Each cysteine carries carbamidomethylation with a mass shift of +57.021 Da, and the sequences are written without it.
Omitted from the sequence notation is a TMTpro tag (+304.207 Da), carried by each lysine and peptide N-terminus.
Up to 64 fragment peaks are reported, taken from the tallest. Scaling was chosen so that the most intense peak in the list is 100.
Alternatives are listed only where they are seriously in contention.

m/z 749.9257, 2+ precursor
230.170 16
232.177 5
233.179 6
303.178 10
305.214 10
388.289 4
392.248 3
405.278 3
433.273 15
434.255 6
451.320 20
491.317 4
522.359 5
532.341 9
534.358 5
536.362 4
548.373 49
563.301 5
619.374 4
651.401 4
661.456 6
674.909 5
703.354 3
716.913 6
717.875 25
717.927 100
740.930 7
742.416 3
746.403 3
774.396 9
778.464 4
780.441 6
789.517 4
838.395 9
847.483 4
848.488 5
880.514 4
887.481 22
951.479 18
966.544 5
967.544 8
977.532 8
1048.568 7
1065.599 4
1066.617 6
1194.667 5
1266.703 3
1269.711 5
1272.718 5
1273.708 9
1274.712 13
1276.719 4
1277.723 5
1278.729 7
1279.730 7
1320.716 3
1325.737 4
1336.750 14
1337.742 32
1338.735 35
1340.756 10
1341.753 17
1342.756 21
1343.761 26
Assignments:
mz,ion
717.927,p-CH4SO++
548.373,y2+
887.481,b6-CH4SO+
451.320,y1+
951.479,b6+
305.214,intact tag
774.396,b5-CH4SO+
838.395,b5+
1048.568,y7-NH3+
661.456,y3+
434.255,b1+
563.301,b2+
1065.599,y7+
789.517,y5+
703.354,b4-CH4SO+
Possible peptides:
#1 EEM(ox)GALPK (prob. 0.99)
Chemical formula: C53[13C]14H113N11[15N]4O20S
Monoisotopic mass: 1497.8358 Da
Backbone bonds with an ion: 6 of 7
Precursor neutral mass: 1497.837 Da

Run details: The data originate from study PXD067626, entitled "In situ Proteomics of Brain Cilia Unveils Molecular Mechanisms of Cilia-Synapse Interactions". Organism: Mus musculus. Recorded for this sample: extract: streptavidin-enriched biotinylated proteins; fraction: fraction 4. The proteins underwent trypsin digestion. Fragmentation mode: HCD.